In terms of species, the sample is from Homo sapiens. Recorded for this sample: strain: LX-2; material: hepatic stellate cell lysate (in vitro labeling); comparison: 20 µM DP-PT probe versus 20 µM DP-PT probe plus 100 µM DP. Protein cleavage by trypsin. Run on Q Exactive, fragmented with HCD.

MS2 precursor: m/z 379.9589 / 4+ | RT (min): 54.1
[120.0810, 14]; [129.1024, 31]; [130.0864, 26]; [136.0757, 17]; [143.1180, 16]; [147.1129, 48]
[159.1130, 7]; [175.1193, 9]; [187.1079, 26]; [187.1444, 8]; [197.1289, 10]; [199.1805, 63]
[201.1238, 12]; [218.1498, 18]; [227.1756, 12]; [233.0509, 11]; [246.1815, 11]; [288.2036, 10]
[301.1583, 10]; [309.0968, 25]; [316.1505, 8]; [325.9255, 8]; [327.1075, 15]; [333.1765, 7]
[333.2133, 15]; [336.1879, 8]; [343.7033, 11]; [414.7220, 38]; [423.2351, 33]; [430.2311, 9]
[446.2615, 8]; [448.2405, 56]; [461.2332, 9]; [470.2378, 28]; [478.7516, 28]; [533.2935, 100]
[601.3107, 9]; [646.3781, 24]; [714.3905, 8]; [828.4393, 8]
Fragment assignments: 448.2405 -> y4 | 147.1129 -> y1 | 414.7220 -> b7++ | 129.1024 -> y1-H2O | 470.2378 -> b8-NH3++ | 478.7516 -> b8++ | 130.0864 -> y1-NH3 | 136.0757 -> Imm-Y | 333.2133 -> y3 | 246.1815 -> y2 | 301.1583 -> b5++ | 601.3107 -> b5 | 430.2311 -> y4-H2O | 336.1879 -> y6-H2O++ | 316.1505 -> internal IDS | 714.3905 -> b6 | 828.4393 -> b7
Proposed sequence: GYK[Methyl]HTLNQIDSVK 85%
Elemental formula: C67H109N19O21
Matched intensity: 44%
Stretches of unproven order: G1-T5